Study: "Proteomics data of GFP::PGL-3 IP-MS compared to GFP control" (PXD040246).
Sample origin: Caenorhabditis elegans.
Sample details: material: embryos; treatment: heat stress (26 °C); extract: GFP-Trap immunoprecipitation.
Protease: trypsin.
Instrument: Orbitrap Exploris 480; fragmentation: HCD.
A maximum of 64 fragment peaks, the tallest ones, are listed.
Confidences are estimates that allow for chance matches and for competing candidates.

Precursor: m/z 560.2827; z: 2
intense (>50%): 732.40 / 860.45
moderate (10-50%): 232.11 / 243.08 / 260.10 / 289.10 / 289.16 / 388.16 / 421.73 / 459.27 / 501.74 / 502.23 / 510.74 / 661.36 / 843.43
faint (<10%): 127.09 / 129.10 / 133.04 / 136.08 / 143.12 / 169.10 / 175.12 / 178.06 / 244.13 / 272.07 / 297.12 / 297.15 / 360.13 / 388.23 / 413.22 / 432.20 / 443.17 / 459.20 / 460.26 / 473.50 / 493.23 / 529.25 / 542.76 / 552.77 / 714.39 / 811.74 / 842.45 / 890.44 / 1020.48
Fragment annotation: 175.12 is y1 +R, 289.16 is y2 +N, 388.23 is y3 +V, 459.27 is y4 +A, 661.36 is y6 +TT, 732.40 is y7 +A, 860.45 is y8 +Q, 1020.48 is y9 +C[+57.0215], 510.74 is y9^2+, 260.10 is b2 +VC[+57.0215], 388.16 is b3 +Q, 459.20 is b4 +A, 714.39 is y7-H2O, 842.45 is y8-H2O, 843.43 is y8-NH3, 421.73 is y8-H2O^2+, 501.74 is y9-H2O^2+, 502.23 is y9-NH3^2+, 232.11 is a2, 289.10 is int(C[+57.0215]Q), 360.13 is int(C[+57.0215]QA), 133.04 is immonium C(cam)
Proposed sequence: VC[+57.0215]QATTAVNR
Probability correct: 0.99
Chemical formula: C44H78N16O16S
Precursor error: +0.5 ppm
Share of listed intensity explained: 82%
Backbone bonds with an ion: 8 of 9
Species: Caenorhabditis elegans
Residues the ladder does not order: none